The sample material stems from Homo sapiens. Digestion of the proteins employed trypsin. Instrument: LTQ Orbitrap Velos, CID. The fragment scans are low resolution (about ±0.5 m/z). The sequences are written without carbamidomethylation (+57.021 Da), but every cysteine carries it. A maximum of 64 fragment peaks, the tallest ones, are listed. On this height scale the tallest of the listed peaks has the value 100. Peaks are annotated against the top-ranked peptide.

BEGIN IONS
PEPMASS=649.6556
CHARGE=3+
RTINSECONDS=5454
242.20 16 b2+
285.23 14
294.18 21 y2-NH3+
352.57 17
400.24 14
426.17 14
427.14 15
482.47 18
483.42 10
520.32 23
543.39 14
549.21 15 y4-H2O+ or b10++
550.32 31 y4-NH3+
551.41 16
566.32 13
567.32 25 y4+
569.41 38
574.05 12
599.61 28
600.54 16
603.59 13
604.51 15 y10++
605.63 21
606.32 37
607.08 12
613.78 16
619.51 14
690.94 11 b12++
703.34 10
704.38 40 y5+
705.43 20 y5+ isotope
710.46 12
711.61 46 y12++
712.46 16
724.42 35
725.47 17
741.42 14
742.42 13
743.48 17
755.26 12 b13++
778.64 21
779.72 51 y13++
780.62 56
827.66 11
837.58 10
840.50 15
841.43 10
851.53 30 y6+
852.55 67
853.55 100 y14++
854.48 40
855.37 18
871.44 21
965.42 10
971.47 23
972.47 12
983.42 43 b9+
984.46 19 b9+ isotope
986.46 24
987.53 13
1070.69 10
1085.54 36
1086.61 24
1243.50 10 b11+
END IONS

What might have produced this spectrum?
LQFHDVAGDIFHQQCK(+4.03)
ID confidence: 0.99

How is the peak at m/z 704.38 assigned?
The peak at m/z 704.38 is the ion y5+, which here means the last 5 residues (HQQCK), charge 1+.

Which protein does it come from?
Glucose-6-phosphate 1-dehydrogenase (G6PD, P11413), residues 371 to 386.